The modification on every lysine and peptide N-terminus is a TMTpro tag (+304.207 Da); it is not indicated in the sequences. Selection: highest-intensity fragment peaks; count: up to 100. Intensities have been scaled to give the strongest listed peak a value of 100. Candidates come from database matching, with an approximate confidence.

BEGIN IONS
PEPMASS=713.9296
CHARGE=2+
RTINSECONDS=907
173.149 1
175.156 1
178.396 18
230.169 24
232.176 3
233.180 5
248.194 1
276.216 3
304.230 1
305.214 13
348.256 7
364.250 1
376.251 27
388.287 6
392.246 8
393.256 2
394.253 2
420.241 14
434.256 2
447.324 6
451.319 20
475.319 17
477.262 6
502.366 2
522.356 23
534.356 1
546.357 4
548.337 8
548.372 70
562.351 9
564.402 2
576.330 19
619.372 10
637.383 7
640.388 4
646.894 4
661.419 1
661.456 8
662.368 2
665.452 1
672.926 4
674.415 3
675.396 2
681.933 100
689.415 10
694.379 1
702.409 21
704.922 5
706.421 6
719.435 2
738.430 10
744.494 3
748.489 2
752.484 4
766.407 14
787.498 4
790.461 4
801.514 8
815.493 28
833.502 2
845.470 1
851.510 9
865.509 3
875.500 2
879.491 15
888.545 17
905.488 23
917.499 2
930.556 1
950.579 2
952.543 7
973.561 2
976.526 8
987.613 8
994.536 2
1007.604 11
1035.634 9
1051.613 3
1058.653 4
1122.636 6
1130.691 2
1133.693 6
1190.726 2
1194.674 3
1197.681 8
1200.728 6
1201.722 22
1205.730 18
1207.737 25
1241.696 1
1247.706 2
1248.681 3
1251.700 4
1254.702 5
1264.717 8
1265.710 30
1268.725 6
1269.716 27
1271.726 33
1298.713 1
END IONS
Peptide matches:
1. AVSGM(ox)LPK: high
Elemental formula: C51[13C]14H113N11[15N]4O17S
Mass error: -4.5 ppm
Bonds covered: 7 of 7
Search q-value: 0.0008
Protein: Large ribosomal subunit protein uL13m (MRPL23, Q12487)
Precursor neutral mass: 1425.845 Da
Residues whose order the peaks leave open: none
Explained peaks: y1 +K at 451.32, y2 +P at 548.37, y3 +L at 661.46, y5 +GM(ox) at 865.51, y6 +S at 952.54, y7 +V at 1051.61, b1 +A at 376.25, b2 +V at 475.32, b3 +S at 562.35, b4 +G at 619.37, b5 +M(ox) at 766.41, b6 +L at 879.49, y4-CH4SO at 744.49, y5-CH4SO at 801.51, y6-CH4SO at 888.55, y7-CH4SO at 987.61, b5-CH4SO at 702.41, b6-CH4SO at 815.49, a1 at 348.26, a2 at 447.32, a3 at 534.36, precursor-CH4SO²⁺ at 681.93, precursor-H2O²⁺ at 704.92, intact tag at 305.21
Likely co-fragmented peptide: DGVLTDAK/2 at m/z 713.92, with b2 at 477.26, y2 at 522.36, b3 at 576.33, y3 at 637.38, b4 at 689.42, y4 at 738.43, b5 at 790.46, y5 at 851.51, b6 at 905.49, y6 at 950.58, b7 at 976.53, y7 at 1007.60

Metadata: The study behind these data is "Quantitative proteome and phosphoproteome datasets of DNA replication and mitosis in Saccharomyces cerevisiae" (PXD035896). The sample originates from Saccharomyces cerevisiae. Cells harvested by centrifugation, rinsed with 20% TCA, digested, TMT-labelled and multiplexed; proteome and phosphopeptide-enriched fractions analysed on Orbitrap Fusion Lumos and Orbitrap Eclipse. Sample details: strain: W303; material: cells; genotype: wild type; medium: YEPD (yeast extract, peptone, glucose); method: TMT isobaric labelling. The proteins underwent trypsin digestion. Fragmentation mode: HCD.